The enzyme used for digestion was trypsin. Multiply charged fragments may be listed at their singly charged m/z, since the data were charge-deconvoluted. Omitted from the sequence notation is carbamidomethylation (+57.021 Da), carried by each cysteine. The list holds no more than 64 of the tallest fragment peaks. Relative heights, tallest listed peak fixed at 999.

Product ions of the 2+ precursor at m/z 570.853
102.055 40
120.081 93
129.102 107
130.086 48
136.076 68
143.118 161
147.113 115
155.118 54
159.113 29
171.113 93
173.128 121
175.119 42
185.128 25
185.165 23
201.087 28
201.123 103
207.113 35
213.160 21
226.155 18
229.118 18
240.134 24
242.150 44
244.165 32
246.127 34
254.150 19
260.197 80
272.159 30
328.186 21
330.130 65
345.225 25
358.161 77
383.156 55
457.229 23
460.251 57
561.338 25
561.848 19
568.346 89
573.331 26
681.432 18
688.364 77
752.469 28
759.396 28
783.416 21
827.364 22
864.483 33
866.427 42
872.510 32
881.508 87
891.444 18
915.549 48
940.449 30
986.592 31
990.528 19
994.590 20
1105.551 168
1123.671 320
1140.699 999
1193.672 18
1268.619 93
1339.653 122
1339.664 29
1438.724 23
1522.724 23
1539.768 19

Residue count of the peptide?
10 residues in total.

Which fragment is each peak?
147.113 (y1); 260.197 (y2); 915.549 (y8); 986.592 (y9); 155.118 (b1); 226.155 (b2); 568.346 (b5); 681.432 (b6); 752.469 (b7); 881.508 (b8); 994.590 (b9); 129.102 (y1-H2O); 130.086 (y1-NH3); 864.483 (b8-NH3); 561.848 (precursor-H2O++); 1140.699 (precursor); 102.055 (imm(E))

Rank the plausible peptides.
  [Delta:H(2)C(2)]-KATLQLAEIK, 0.90

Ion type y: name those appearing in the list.
y1, y2, y8 and y9.

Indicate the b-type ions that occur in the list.
b1, b2, b5, b6, b7, b8 and b9.